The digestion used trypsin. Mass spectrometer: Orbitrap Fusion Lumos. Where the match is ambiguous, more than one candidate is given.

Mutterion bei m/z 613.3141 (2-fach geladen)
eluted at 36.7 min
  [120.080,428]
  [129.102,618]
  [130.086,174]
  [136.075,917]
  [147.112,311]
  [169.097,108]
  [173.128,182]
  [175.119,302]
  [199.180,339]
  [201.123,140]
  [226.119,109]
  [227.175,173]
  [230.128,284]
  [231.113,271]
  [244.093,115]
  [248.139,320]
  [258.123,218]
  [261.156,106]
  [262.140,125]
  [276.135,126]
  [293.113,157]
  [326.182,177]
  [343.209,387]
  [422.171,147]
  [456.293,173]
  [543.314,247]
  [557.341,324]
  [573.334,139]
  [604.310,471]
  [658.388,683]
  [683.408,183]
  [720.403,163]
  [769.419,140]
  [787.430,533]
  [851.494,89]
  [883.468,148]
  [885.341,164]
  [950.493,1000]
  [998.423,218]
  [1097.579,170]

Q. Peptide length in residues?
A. The peptide is 10 residues long.

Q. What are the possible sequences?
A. {"VDQYFAQINK": "near certain"}

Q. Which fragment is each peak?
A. [(120.080, "imm(F)"), (129.102, "y1-18"), (130.086, "y1-17"), (136.075, "imm(Y)"), (147.112, "y1"), (261.156, "y2"), (573.334, "y5"), (604.310, "prec-18^2"), (720.403, "y6"), (883.468, "y7")]

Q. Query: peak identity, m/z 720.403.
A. mz=720.403; ion=y6; description=the last 6 residues (FAQINK), charge 1+

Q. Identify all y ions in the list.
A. y1, y2, y5, y6 and y7.